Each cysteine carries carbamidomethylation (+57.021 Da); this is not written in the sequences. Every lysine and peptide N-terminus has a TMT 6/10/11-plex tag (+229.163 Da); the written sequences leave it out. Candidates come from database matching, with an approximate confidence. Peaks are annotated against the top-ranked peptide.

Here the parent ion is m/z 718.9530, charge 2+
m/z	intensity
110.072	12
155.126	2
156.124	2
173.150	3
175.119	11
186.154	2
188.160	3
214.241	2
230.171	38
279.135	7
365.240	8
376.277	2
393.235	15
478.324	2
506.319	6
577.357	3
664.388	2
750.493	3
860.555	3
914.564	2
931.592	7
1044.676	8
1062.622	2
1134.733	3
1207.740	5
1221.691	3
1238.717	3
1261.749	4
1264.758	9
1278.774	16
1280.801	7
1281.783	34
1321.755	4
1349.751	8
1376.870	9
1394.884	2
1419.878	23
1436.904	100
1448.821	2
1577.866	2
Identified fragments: 175.12 y(1) +R | 860.56 y(5) | 931.59 y(6) +A | 1044.68 y(7) +I | 393.24 b(1) +Y | 506.32 b(2) +I | 577.36 b(3) +A | 664.39 b(4) +S | 1134.73 b(6) +LK | 914.56 y(6)-NH3 | 365.24 a(1) | 478.32 a(2) | 1436.90 parent | 230.17 intact tag
Call: YIASLKQR (prob. 0.99)
PTMs: only the fixed ones
Elemental formula: C60[13C]8H115N15[15N]2O16
Monoisotopic mass: 1435.8917 Da
Error: -0.2 ppm
Intensity explained: 55%
Bond coverage: 6 of 7
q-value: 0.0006
Source protein: Proteasome subunit alpha type-7 (PSMA7, O14818)
Protein positions: 110-117
Observed mass: 1435.891 Da
Stretches of unproven order: L5-K6

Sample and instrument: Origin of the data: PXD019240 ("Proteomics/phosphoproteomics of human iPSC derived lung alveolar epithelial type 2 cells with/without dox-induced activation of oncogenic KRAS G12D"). The specimen is from Homo sapiens. Sample details: strain: iPSC line with NKX2-1 GFP and SFTPC tdTomato reporters; material: iPSC-derived alveolar epithelial type 2 cells; genotype: doxycycline-inducible KRAS G12D in AAVS1; extract: whole proteome; tmt mix: doxycycline vs vehicle. Protease for the digest: trypsin. Instrument: Q Exactive HF-X. Fragment peaks have been charge-reduced to 1+ wherever their charge could be determined.